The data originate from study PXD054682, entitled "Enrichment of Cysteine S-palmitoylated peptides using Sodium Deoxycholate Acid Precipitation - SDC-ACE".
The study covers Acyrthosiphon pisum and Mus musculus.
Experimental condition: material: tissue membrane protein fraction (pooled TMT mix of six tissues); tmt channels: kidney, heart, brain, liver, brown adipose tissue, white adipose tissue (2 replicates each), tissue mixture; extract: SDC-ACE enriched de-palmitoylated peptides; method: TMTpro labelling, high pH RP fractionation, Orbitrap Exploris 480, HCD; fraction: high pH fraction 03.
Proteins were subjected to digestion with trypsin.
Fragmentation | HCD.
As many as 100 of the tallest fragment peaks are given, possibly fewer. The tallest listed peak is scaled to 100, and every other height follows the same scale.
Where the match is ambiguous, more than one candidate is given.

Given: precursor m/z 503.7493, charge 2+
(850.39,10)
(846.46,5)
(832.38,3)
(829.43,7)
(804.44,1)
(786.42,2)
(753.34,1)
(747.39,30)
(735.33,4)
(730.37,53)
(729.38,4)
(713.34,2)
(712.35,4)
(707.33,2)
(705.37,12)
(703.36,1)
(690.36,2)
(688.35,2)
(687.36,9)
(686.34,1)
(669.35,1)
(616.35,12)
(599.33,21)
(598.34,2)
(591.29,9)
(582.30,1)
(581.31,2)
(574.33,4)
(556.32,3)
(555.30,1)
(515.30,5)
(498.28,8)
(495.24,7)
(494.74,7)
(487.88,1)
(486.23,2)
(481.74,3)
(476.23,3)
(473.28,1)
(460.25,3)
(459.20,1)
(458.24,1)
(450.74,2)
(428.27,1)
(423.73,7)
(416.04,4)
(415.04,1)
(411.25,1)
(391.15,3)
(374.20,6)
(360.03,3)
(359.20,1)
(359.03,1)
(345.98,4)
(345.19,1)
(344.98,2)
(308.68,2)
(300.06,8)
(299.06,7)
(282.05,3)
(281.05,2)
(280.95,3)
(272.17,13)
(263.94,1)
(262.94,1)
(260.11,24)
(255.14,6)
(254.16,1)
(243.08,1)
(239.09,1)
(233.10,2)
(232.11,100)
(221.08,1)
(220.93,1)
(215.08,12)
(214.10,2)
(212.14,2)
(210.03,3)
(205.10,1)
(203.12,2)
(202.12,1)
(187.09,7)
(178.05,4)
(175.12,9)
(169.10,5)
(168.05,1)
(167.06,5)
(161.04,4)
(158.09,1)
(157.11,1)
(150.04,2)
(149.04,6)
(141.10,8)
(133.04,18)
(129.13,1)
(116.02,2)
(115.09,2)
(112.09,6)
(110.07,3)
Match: C[Carbamidomethyl]VMTSRPR
Assignment confidence: 0.99
Theoretical neutral mass: 1005.4848 Da
Precursor mass error: -0.8 ppm
Bonds covered: 7 of 7
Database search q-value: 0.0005
Protein's organism: Mus musculus
Observed mass: 1005.484 Da
Residues the ladder does not order: none
Matched peaks: 112.09 -> imm R-NH3, 133.04 -> a1, 157.11 -> y1-H2O, 158.09 -> y1-NH3, 175.12 -> y1, 205.10 -> internal MT-CO, 215.08 -> internal MT-H2O, 232.11 -> a2, 233.10 -> internal MT, 254.16 -> y2-H2O, 255.14 -> y2-NH3, 260.11 -> b2, 272.17 -> y2, 308.68 -> y5++, 345.19 -> internal TSR, 374.20 -> y6++, 391.15 -> b3, 411.25 -> y3-NH3, 423.73 -> y7++, 428.27 -> y3, 476.23 -> internal MTSR, 494.74 -> precursor-H2O++, 495.24 -> precursor-NH3++, 498.28 -> y4-NH3, 515.30 -> y4, 598.34 -> y5-H2O, 599.33 -> y5-NH3, 616.35 -> y5, 707.33 -> a6, 729.38 -> y6-H2O, 730.37 -> y6-NH3, 735.33 -> b6, 747.39 -> y6, 829.43 -> y7-NH3, 832.38 -> b7, 846.46 -> y7